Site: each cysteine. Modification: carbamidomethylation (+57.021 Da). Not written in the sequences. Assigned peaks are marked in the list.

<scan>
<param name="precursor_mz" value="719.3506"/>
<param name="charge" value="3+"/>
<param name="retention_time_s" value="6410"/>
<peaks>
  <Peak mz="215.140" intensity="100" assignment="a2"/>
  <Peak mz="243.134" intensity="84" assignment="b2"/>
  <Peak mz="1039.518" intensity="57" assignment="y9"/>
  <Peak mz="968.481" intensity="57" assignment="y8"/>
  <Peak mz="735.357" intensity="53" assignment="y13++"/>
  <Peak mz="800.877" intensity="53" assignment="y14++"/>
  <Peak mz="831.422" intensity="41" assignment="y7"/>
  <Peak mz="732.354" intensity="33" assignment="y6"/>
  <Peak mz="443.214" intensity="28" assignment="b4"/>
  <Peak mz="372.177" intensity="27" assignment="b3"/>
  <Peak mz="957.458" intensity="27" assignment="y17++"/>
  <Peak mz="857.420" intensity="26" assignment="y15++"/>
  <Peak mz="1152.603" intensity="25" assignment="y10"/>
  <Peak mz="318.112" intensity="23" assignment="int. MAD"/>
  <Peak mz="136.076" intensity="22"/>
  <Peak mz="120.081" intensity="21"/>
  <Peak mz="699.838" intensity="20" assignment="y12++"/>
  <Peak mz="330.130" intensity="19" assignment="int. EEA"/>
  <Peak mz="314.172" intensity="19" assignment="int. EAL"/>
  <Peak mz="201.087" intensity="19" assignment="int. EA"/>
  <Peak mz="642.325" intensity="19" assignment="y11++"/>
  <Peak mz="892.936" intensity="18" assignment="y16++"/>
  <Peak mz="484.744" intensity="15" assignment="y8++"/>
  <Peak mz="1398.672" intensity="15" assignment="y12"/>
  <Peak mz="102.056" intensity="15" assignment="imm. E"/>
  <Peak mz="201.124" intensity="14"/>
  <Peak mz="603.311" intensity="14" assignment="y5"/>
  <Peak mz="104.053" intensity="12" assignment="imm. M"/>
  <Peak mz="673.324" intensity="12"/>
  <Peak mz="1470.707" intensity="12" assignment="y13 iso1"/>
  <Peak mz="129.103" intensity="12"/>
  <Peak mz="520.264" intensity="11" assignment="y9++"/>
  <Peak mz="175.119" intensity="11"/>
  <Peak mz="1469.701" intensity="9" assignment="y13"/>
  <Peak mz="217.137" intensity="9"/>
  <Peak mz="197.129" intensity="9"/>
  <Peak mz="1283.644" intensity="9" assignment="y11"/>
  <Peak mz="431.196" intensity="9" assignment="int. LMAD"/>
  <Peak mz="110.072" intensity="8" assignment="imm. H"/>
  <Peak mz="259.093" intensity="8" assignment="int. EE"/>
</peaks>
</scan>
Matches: {"LEEALMADMLAHVEELARD": "99%"}
Mods: none; Elemental formula: C91H150N24O32S2; Precursor error: +0.5 ppm; Intensity explained: 89%; Cleavages seen: 13 of 18; Observed mass: 2155.030 Da

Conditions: Sample source (organism): Homo sapiens. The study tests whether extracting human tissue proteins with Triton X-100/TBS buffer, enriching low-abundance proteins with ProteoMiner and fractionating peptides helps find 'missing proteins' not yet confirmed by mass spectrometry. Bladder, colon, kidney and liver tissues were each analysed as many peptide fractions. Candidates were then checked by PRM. Spectra were acquired by HCD fragmentation.